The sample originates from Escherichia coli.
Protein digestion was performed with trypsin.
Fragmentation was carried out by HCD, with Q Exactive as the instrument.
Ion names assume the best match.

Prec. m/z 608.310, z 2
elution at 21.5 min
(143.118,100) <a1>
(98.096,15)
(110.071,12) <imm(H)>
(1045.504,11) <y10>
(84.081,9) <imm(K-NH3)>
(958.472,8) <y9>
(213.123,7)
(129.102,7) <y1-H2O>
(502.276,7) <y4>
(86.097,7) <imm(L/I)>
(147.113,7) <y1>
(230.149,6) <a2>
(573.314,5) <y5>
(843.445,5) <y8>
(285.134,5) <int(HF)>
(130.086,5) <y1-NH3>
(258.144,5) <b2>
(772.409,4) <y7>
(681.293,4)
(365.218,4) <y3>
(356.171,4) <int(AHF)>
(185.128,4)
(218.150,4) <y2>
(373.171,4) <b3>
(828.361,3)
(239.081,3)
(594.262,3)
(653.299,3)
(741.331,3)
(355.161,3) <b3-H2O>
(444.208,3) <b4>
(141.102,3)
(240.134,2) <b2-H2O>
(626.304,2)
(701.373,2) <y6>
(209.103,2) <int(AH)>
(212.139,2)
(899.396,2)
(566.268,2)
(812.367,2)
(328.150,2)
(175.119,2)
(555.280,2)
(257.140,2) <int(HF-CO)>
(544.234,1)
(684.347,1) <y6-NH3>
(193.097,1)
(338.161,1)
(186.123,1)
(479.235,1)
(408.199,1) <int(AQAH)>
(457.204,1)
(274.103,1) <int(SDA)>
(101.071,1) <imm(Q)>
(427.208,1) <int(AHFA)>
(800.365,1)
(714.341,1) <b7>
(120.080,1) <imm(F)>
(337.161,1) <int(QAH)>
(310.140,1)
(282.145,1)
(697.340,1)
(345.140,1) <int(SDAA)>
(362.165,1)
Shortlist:
#1 [Carbamidomethyl]-ISDAAQAHFAK, probability 90%
PTMs: carbamidomethylation on the N-terminus | Molecular formula: C53H82N16O17 | Calculated monoisotopic mass: 1214.6044 Da | Share of listed intensity explained: 76% | Bonds covered: 10 of 10 | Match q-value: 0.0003